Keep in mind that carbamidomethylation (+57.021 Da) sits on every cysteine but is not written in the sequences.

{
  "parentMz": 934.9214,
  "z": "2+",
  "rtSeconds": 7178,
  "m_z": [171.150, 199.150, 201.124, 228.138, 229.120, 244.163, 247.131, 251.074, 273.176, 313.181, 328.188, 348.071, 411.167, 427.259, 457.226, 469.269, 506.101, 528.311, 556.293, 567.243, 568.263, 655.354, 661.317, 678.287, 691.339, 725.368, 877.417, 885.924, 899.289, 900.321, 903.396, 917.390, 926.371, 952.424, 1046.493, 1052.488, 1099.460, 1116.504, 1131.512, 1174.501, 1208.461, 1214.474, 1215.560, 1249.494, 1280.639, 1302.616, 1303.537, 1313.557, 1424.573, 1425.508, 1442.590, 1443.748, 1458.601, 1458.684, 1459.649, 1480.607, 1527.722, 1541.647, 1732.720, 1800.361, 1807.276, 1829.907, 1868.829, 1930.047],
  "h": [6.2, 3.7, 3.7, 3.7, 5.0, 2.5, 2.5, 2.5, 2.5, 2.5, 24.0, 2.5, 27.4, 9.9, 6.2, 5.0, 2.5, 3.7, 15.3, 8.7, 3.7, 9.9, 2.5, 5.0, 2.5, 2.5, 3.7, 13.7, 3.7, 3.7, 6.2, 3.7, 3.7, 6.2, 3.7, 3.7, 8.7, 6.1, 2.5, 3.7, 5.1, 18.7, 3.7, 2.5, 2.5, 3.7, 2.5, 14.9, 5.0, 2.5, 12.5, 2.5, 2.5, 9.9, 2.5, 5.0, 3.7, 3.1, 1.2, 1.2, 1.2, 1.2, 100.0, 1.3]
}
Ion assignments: y2+ at 244.163, y3+ at 411.167, y5+ at 567.243, y8+ at 952.424, y9+ at 1099.460, y10+ at 1214.474, y11+ at 1313.557, y12+ at 1442.590, y13+ at 1541.647, b3+ at 328.188, b4+ at 427.259, b5+ at 556.293, b6+ at 655.354, b13+ at 1458.684, y3-H3PO4+ at 313.181, y5-H3PO4+ at 469.269, y6-NH3+ at 678.287, y10-H3PO4+ at 1116.504, y11-H3PO4+ at 1215.560, y12-H2O+ at 1424.573, b14-H3PO4+ at 1527.722, a2+ at 171.150, precursor-H3PO4++ at 885.924, int(VE-CO) at 201.124, int(VE) at 229.120
Peptide matches:
1. VVEVEVDM[+15.9949]EQQGVS[+79.9663]PK	very high, 98%
Formula: C75H126N19O32PS
Monoisotopic mass: 1867.8275 Da
Precursor mass error: +0.4 ppm
Intensity explained: 52%
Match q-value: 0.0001
Precursor neutral mass: 1867.828 Da
Order taken from the database: V1-E3, E9-Q11, G12-V13, P15-K16

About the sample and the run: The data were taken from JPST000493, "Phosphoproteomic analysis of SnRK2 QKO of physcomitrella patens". The sample: organism: Physcomitrella patens. For digestion, trypsin was used. Measurements were performed with TripleTOF 5600 as the instrument.